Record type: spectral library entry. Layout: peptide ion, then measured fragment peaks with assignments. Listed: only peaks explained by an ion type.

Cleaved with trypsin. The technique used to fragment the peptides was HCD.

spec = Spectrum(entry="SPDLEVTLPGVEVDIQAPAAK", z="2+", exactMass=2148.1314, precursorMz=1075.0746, mz_array=np.array([129.102, 147.113, 201.124, 213.087, 215.139, 242.150, 300.118, 326.171, 383.192, 385.210, 386.241, 413.203, 455.213, 482.264, 514.251, 524.233, 542.245, 554.282, 585.341, 597.289, 613.320, 623.306, 641.314, 698.427, 724.352, 742.363, 813.448, 837.437, 855.444, 1041.565, 1197.646, 1294.700, 1407.789, 1508.834, 1607.899]), intensity_array=np.array([10, 7, 8, 9, 6, 5, 14, 7, 4, 7, 14, 10, 15, 4, 5, 5, 26, 8, 7, 9, 5, 5, 13, 8, 21, 10, 5, 12, 8, 6, 6, 100, 13, 18, 8]), assignment=["y1-H2O", "y1", "y2-NH3", "int. PD", "int. TL", "int. IQ", "b3", "int. PDL", "int. PGVE", "a4", "y4", "b4", "int. PDLE", "int. PGVEV", "a5", "b5-H2O", "b5", "int. PDLEV", "y6", "int. PGVEVD", "a6", "b6-H2O", "b6", "y7", "b7-H2O", "b7", "y8", "b8-H2O", "b8", "y10", "y12", "y13", "y14", "y15", "y16"])
Probability: 0.99